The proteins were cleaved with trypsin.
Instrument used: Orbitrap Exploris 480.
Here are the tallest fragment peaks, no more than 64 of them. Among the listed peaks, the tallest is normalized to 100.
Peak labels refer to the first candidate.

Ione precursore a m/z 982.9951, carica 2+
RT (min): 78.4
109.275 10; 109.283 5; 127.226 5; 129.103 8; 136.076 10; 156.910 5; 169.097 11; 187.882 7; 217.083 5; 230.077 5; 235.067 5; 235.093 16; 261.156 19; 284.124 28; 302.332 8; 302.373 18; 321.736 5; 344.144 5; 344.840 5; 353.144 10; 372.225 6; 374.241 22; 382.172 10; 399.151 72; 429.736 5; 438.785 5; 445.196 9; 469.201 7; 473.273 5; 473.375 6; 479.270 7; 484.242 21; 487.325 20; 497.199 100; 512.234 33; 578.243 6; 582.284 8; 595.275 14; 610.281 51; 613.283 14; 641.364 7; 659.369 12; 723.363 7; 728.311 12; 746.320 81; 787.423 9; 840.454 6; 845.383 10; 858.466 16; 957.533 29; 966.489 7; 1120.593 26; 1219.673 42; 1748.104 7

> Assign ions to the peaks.
Y immonium (136.076); b2-NH3 (169.097); y2-H2O (217.083); y2 (235.093); int PAD (284.124); int DDL (344.144); b4 (372.225); int PADD (399.151); b9^2+ (429.736); y4-H2O (445.196); b5 (473.273); b10^2+ (479.270); int PADDL (512.234); int PADDLT (613.283); b7-H2O (641.364); b7 (659.369); y7-H2O (728.311); y7 (746.320); b8 (787.423); b9-H2O (840.454); y8 (845.383); b9 (858.466); b10 (957.533); b11 (1120.593); b12 (1219.673)

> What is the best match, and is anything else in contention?
  KGSVTSVQAVYVPADDLTD (99%)

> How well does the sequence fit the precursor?
Taking 982.9942 as the calculated m/z, the error equals +0.9 ppm.

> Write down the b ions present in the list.
b4, b5, b7, b8, b9, b10, b11 and b12.

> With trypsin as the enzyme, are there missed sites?
Yes, 1; the enzyme did not cut after K1.

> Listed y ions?
y2, y7 and y8.